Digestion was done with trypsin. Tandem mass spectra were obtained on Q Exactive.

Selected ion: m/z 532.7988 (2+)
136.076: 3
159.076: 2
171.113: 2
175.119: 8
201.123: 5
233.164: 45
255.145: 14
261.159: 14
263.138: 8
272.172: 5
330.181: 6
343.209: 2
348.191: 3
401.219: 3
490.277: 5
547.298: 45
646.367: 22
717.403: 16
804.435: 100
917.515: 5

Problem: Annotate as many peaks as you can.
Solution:
y1 +R 175.119
y2 +P 272.172
y3 +A 343.209
y4 +F 490.277
y5 +G 547.298
y6 +V 646.367
y7 +A 717.403
y8 +S 804.435
y9 +L 917.515
b2 +FL 261.159
b3 +S 348.191
y2-NH3 255.145
b3-H2O 330.181
b4-H2O 401.219
a2 233.164
internal-SA 159.076
internal-AV 171.113
internal-LS 201.123

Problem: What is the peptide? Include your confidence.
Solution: FLSAVGFAPR (99%)

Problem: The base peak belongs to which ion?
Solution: It is y8 at m/z 804.435: the last 8 residues (SAVGFAPR), charge 1+.